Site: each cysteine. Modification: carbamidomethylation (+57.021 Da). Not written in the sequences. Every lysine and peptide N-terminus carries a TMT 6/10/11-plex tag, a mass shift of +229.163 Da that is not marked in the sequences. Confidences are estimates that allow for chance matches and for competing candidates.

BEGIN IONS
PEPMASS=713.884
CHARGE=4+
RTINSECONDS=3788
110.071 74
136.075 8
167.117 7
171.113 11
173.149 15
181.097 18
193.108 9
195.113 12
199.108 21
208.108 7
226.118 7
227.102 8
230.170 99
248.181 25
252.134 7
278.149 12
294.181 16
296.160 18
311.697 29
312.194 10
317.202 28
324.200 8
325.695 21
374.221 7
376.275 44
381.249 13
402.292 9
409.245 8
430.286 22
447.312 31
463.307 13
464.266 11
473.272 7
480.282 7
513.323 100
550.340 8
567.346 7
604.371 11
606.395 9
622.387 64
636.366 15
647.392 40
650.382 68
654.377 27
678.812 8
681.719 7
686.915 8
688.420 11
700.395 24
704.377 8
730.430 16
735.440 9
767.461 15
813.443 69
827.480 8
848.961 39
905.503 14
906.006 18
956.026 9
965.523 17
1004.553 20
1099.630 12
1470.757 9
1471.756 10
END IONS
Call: SLT[Phospho]HPPTIAPEGSRPQGGLPSSK (confidence 0.99)
Monoisotopic mass: 2851.4999 Da
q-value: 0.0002
Protein: Probable helicase senataxin (SETX, Q7Z333)
Position in protein: 2472-2494
Ions assigned: 110.07 -> H immonium, 167.12 -> int(PP-CO), 171.11 -> int(GL), 181.10 -> int(PT-H2O), 195.11 -> int(PP), 199.11 -> int(PT), 226.12 -> int(PQ), 227.10 -> int(PE), 230.17 -> tag ion, 278.15 -> int(PPT-H2O), 296.16 -> int(PPT), 317.20 -> b1, 324.20 -> y4(2+), 325.70 -> b4-H3PO4(2+), 374.22 -> b5-H3PO4(2+), 376.28 -> y1, 402.29 -> a2, 409.25 -> int(PPTI), 430.29 -> b2, 463.31 -> y2, 473.27 -> b7-H3PO4(2+), 480.28 -> int(PPTIA), 513.32 -> b3-H3PO4, 550.34 -> y3, 647.39 -> y4, 650.38 -> b4-H3PO4, 700.40 -> y12(2+), 813.44 -> y14(2+), 848.96 -> y15(2+), 905.50 -> y16(2+), 906.01 -> y16(2+) isotope, 956.03 -> y17(2+), 1004.55 -> y18(2+), 1099.63 -> y9

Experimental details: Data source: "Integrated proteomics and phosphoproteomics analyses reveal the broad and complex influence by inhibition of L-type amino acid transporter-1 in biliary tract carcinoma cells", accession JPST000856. The sample is from Homo sapiens. Sample conditions: strain: HuCCT1; material: biliary tract cancer cells; extract: IMAC phosphopeptide enrichment. The proteins had been digested by trypsin. Measured on Q Exactive.